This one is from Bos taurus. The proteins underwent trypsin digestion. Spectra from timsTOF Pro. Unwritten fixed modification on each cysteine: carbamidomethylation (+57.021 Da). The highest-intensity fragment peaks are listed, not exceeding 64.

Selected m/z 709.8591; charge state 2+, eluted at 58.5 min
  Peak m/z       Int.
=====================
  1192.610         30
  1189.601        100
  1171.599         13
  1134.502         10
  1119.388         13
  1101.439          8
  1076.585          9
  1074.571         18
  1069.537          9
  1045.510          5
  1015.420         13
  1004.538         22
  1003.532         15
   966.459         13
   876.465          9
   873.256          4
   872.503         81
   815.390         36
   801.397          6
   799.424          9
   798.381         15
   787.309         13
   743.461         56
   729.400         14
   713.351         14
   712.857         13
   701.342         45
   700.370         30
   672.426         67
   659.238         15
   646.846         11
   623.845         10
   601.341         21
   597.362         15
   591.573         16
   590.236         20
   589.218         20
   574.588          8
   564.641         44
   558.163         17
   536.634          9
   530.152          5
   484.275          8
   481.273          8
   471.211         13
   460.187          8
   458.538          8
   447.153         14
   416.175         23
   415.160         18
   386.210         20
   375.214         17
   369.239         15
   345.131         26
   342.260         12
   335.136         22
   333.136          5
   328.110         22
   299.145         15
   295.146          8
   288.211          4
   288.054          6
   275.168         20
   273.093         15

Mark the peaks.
{"y3": 375.214, "y6": 672.426, "y7": 743.461, "y8": 872.503, "y9": 1003.532, "y10": 1074.571, "y11": 1189.601, "b4": 416.175, "y11-H2O": 1171.599, "b3-NH3": 328.110, "b6-NH3": 659.238, "precursor-NH3++": 701.342, "internal DAME": 447.153}

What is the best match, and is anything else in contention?
TQDAMEAALLVEK
Reliability: high

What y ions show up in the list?
y3, y6, y7, y8, y9, y10 and y11.

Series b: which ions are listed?
b4.

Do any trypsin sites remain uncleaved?
Zero missed sites.